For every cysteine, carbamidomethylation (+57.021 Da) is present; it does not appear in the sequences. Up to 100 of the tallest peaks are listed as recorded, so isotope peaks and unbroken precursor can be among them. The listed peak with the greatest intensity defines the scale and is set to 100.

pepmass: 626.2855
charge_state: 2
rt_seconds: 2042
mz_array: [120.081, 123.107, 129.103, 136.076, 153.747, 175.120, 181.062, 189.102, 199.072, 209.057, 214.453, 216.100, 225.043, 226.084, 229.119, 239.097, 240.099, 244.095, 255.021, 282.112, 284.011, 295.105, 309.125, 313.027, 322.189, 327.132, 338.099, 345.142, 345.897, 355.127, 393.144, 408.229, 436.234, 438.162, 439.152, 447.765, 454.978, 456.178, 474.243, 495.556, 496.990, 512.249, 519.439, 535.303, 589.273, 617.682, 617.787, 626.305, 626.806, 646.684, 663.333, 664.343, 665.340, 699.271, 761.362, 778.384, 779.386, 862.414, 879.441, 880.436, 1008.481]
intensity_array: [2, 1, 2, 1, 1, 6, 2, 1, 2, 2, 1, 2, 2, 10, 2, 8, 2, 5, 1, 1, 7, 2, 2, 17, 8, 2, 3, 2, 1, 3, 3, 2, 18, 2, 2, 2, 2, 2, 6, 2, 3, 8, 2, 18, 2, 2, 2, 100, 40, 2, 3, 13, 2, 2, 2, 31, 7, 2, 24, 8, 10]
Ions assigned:
* 175.120 = y1
* 322.189 = y2
* 436.234 = y3
* 535.303 = y4
* 664.343 = y5
* 778.384 = y6
* 879.441 = y7
* 1008.481 = y8
* 244.095 = b2
* 761.362 = y6-NH3
* 862.414 = y7-NH3
* 226.084 = b2-H2O
* 355.127 = b3-H2O
* 456.178 = b4-H2O
* 699.271 = b6-H2O
* 216.100 = a2
* 345.142 = a3
* 229.119 = int. EV
* 120.081 = imm. F
* 665.340 = y5 M+1
* 779.386 = y6 M+1
Call: ENETNEVNFR
P(correct): 90%
Formula: C51H78N16O21 | Calculated mass: 1250.5527 Da | Bonds covered: 8 of 9 | Protein match: Elongin-C (ELOC, Q15369) | Species: Homo sapiens | Precursor neutral mass: 1250.556 Da | Residues the ladder does not order: E1-N2

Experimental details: The biological source of the sample is Homo sapiens. Fragmentation: HCD.